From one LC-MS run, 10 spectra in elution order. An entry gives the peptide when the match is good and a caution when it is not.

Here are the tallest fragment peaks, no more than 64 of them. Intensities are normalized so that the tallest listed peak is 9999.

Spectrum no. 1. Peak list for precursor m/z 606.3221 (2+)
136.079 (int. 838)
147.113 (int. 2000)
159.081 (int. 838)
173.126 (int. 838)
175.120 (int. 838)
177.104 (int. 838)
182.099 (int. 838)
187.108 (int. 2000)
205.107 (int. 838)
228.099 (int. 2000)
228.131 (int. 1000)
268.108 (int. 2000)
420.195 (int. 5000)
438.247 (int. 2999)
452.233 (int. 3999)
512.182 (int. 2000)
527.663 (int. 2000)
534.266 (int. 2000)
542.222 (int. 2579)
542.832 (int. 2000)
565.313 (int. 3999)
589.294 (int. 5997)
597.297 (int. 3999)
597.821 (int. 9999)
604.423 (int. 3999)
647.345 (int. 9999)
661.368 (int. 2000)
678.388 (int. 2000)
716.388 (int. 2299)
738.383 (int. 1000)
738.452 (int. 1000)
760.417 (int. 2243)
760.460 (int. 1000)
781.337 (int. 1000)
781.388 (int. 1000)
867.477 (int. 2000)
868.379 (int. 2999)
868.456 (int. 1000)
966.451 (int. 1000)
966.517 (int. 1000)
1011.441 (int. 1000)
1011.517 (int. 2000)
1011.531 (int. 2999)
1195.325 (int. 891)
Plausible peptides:
1) TVHGGIITNDGK [low, 55%]
2) SINHLISNSAR [very low, 5%]
3) another sequence or form [low, 40%]
The fragments do not clearly separate these candidates.
Fragment assignments under the best match: 147.113 (y1) | 647.345 (y6) | 760.417 (y7) | 1011.517 (y10) | 452.233 (b5) | 565.313 (b6) | 678.388 (b7) | 187.108 (y2-NH3) | 438.247 (b9-H2O^2+) | 173.126 (a2) | 597.821 (precursor-NH3^2+)

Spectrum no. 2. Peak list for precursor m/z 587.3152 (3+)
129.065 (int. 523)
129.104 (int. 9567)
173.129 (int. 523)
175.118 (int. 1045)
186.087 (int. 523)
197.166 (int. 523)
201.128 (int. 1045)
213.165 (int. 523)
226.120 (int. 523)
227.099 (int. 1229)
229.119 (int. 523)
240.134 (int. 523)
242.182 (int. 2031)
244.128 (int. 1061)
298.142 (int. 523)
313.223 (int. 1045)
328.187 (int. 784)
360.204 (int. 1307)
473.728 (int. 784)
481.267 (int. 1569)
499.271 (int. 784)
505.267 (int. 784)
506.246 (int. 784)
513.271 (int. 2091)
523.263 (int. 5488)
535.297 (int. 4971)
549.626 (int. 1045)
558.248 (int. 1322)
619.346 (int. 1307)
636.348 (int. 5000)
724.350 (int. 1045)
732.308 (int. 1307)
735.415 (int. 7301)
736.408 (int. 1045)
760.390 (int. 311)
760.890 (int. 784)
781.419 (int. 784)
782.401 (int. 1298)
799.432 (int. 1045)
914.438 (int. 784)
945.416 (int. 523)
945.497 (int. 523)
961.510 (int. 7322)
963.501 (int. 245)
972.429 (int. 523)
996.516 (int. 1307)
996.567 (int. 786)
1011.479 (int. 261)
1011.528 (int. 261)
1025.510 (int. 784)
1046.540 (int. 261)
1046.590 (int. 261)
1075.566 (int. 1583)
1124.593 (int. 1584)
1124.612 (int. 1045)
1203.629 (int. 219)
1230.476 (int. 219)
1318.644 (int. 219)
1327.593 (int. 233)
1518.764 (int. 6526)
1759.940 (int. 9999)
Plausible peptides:
1) LKAEDKNPEVLYNAR [high, 99%]
Fragment assignments: 175.118 (y1) | 360.204 (y3) | 523.263 (y4) | 636.348 (y5) | 735.415 (y6) | 961.510 (y8) | 481.267 (y8^2+) | 1075.566 (y9) | 1203.629 (y10) | 724.350 (y12^2+) | 1518.764 (y13) | 549.626 (y14^3+) | 242.182 (b2) | 313.223 (b3) | 799.432 (b7) | 1025.510 (b9) | 513.271 (b9^2+) | 1124.593 (b10) | 619.346 (b11^2+) | 781.419 (b7-H2O) | 782.401 (b7-NH3) | 1759.940 (precursor) | 186.087 (NA internal) | 229.119 (EV internal) | 244.128 (DK internal) | 505.267 (EVLY internal)

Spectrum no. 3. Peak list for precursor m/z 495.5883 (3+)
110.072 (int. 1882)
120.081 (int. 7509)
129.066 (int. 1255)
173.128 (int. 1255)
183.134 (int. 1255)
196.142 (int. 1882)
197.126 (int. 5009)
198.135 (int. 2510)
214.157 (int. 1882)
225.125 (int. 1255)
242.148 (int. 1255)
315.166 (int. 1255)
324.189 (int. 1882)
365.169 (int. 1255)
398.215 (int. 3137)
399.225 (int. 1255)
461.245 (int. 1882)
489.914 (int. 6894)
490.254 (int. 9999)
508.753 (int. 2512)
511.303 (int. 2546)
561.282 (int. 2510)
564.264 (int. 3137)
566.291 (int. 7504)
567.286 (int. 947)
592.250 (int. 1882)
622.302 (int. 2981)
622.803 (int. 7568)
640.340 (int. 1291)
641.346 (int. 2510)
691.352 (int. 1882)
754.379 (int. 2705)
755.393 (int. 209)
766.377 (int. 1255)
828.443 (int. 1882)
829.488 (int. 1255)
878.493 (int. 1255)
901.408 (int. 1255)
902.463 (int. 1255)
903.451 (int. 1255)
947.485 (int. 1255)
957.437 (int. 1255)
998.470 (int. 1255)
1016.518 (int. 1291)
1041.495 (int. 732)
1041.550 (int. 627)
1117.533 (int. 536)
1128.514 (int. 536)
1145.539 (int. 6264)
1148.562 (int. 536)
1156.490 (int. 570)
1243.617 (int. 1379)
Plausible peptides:
1) QIVENFNELNHK [fairly high, 90%]
Fragment assignments: 398.215 (y3) | 511.303 (y4) | 640.340 (y5) | 754.379 (y6) | 1243.617 (y10) | 622.302 (y10^2+) | 242.148 (b2) | 998.470 (y8-NH3) | 564.264 (y9-NH3^2+) | 225.125 (b2-NH3) | 324.189 (b3-NH3) | 566.291 (b5-H2O) | 567.286 (b5-NH3) | 957.437 (b8-NH3) | 214.157 (a2) | 489.914 (precursor-NH3^3+) | 110.072 (imm. H) | 120.081 (imm. F)

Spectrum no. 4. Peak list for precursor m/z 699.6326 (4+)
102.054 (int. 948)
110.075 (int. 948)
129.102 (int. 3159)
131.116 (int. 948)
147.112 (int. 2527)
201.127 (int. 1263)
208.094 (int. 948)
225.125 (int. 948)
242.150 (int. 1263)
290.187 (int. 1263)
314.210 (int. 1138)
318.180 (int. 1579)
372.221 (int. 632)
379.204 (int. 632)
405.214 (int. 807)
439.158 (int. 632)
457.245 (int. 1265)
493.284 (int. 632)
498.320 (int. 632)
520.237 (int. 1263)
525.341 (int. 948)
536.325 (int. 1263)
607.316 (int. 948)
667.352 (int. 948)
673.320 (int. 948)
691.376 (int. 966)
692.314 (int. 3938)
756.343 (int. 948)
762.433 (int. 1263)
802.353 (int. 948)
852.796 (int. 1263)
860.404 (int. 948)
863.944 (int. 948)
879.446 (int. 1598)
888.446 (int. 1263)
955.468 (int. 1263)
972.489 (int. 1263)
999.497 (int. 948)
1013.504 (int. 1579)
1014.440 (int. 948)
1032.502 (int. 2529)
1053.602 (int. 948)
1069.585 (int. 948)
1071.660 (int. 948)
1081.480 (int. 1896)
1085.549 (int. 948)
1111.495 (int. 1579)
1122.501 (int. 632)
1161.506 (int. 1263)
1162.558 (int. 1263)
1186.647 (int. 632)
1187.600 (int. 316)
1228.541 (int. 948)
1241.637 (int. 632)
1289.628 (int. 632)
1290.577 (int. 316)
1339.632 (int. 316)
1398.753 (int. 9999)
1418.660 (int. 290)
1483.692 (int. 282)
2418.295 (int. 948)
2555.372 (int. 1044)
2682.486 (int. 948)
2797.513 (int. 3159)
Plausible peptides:
1) LQHLVNRPLPPIKQESGPVPDMMAK [fairly high, 90%]
Fragment assignments: 147.112 (y1) | 692.314 (y6) | 888.446 (y8) | 1032.502 (y10) | 1161.506 (y11) | 242.150 (b2) | 379.204 (b3) | 1071.660 (b9) | 536.325 (b9^2+) | 129.102 (y1-H2O) | 201.127 (y2-NH3) | 225.125 (b2-NH3) | 102.054 (imm. E)

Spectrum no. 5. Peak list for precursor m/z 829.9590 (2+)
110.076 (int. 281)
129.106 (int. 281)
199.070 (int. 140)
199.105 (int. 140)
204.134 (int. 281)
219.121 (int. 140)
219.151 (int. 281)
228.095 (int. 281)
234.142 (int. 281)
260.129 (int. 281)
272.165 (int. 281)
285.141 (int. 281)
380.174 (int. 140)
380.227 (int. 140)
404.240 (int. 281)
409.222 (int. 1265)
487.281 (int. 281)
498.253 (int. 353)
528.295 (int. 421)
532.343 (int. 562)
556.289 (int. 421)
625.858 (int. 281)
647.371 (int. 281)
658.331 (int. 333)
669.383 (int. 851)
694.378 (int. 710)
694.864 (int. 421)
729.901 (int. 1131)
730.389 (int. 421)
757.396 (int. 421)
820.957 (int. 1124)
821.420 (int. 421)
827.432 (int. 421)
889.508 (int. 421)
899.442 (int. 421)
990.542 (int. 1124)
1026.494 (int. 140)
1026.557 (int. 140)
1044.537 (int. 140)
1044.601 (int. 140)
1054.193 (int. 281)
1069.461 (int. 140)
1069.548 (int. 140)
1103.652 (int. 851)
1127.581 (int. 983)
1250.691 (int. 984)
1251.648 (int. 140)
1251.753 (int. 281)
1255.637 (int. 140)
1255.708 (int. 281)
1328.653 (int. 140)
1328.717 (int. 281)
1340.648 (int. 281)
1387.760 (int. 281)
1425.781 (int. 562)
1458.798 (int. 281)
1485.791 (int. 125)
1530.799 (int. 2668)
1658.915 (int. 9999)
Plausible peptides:
1) VTAHFITELDKGLSK [high, 99%]
Fragment assignments: 234.142 (y2) | 532.343 (y5) | 647.371 (y6) | 889.508 (y8) | 990.542 (y9) | 1103.652 (y10) | 1250.691 (y11) | 625.858 (y11^2+) | 1387.760 (y12) | 694.378 (y12^2+) | 1458.798 (y13) | 729.901 (y13^2+) | 272.165 (b3) | 409.222 (b4) | 556.289 (b5) | 669.383 (b6) | 1127.581 (b10) | 1425.781 (b13) | 528.295 (a5) | 820.957 (precursor-H2O^2+) | 1658.915 (precursor)

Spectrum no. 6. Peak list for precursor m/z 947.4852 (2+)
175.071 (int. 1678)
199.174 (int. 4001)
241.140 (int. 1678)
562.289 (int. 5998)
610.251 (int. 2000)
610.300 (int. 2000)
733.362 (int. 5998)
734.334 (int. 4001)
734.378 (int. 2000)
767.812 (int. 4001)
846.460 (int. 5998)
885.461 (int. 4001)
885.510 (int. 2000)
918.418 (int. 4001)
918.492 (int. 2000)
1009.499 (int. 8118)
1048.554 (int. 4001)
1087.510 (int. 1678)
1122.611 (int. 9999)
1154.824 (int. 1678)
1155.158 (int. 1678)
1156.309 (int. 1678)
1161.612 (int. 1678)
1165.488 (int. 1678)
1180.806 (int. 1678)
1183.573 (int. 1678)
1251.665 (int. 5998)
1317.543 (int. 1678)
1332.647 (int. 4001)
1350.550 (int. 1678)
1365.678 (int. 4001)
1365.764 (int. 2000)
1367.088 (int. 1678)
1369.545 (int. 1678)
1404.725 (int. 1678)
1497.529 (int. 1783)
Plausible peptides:
1) LLSTNNELYLGNAGTASR [fairly high, 90%]
Fragment assignments: 562.289 (y6) | 733.362 (y8) | 846.460 (y9) | 1009.499 (y10) | 1122.611 (y11) | 1365.678 (y13) | 885.461 (b8) | 1161.612 (b10)

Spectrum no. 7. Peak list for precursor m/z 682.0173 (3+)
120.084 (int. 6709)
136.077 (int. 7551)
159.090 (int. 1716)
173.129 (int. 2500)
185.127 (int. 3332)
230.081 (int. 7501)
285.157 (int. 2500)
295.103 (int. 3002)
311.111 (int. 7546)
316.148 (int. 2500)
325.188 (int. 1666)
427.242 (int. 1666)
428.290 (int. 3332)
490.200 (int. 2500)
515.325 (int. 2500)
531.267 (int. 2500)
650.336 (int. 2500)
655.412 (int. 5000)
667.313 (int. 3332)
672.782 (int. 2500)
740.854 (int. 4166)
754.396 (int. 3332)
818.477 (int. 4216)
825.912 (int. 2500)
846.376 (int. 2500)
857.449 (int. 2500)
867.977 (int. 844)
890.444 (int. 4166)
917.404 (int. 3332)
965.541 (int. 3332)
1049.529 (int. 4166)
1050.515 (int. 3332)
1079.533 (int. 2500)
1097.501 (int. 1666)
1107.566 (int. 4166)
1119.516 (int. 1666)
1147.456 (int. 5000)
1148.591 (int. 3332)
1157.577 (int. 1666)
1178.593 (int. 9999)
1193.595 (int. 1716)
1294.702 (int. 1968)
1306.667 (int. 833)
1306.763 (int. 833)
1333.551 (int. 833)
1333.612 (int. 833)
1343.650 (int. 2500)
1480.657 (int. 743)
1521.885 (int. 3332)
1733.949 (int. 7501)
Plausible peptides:
1) YM(ox)PDVKTEVFYGGIPIAK [fairly high, 90%]
Fragment assignments: 428.290 (y4) | 655.412 (y7) | 818.477 (y8) | 965.541 (y9) | 1294.702 (y12) | 1521.885 (y14) | 1733.949 (y16) | 311.111 (b2) | 325.188 (GGIP internal) | 136.077 (imm. Y)

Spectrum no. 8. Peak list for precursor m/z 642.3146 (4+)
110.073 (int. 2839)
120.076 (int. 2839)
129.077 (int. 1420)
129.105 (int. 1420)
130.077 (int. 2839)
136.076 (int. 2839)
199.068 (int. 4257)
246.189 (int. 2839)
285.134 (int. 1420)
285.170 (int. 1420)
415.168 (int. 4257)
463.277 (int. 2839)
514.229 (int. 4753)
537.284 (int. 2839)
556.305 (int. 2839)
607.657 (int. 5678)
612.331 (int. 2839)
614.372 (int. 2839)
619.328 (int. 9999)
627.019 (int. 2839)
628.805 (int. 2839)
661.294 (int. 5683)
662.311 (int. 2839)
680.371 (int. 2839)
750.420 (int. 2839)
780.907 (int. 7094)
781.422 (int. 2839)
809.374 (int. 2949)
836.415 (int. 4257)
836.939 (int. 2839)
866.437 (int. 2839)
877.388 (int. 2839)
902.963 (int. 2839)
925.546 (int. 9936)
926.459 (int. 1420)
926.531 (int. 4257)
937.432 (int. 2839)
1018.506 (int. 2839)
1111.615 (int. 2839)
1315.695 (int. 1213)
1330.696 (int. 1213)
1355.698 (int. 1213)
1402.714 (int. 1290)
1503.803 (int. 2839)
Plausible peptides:
1) HNYVFTDEGTYQWPLTRPDVK [fairly high, 90%]
Fragment assignments: 614.372 (y5) | 925.546 (y8) | 463.277 (y8^2+) | 1111.615 (y9) | 1503.803 (y12) | 780.907 (y13^2+) | 902.963 (y15^2+) | 415.168 (b3) | 877.388 (b7) | 836.415 (y14-H2O^2+) | 1018.506 (y17-NH3^2+) | 680.371 (PLTRPD internal) | 110.073 (imm. H) | 136.076 (imm. Y)

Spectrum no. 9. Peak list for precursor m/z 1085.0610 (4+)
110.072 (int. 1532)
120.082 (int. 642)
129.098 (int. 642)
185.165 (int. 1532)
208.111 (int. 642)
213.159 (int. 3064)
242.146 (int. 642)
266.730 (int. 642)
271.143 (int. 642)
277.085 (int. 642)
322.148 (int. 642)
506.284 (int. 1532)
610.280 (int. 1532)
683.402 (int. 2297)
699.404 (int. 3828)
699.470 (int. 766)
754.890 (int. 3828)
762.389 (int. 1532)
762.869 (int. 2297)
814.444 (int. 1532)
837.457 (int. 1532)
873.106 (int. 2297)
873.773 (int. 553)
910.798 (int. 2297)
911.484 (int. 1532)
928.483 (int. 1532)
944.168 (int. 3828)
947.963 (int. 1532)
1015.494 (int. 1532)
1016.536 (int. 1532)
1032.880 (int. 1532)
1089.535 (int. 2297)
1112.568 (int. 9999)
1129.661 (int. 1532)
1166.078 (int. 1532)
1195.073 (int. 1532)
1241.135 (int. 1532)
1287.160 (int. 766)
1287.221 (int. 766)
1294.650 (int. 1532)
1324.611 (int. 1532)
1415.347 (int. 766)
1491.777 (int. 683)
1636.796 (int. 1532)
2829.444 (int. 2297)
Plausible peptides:
1) IVLDKNPENYHAEIEQLAFSPAHLVPGLEPSNDPVLQSR [fairly high, 90%]
Fragment assignments: 699.404 (y6) | 814.444 (y7) | 928.483 (y8) | 1112.568 (y10) | 754.890 (y14^2+) | 213.159 (b2) | 683.402 (b6) | 762.389 (b13^2+) | 873.106 (b23^3+) | 910.798 (b24^3+) | 2829.444 (b25) | 1032.880 (b28^3+) | 185.165 (a2) | 610.280 (PSNDPV internal) | 110.072 (imm. H) | 120.082 (imm. F)

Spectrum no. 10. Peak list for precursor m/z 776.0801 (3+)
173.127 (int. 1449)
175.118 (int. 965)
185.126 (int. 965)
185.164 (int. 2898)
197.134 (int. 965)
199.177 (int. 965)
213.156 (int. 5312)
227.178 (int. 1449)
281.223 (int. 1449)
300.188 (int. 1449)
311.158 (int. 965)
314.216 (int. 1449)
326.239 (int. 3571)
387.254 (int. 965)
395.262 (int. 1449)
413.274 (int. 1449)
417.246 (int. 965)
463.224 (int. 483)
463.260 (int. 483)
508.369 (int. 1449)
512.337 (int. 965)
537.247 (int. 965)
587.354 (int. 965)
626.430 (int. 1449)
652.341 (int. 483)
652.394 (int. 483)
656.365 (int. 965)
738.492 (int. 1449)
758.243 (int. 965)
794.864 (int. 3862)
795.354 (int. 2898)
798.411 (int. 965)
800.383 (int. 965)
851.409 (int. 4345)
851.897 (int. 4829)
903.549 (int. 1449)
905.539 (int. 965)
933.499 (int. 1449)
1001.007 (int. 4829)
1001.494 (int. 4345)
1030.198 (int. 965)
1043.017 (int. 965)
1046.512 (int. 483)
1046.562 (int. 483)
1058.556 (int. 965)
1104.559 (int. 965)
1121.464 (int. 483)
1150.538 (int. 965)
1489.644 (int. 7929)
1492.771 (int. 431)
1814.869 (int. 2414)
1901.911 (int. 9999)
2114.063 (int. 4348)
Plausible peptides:
1) VLLVSLLVGQTAFSEYRC(cam)DR [fairly high, 90%]
Fragment assignments: 175.118 (y1) | 1489.644 (y12) | 794.864 (y13^2+) | 851.409 (y14^2+) | 1814.869 (y15) | 1901.911 (y16) | 1001.007 (y17^2+) | 2114.063 (y18) | 213.156 (b2) | 326.239 (b3) | 512.337 (b5) | 185.164 (a2) | 413.274 (LLVS internal)

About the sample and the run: Proteins were subjected to digestion with trypsin. Run on TripleTOF 6600+.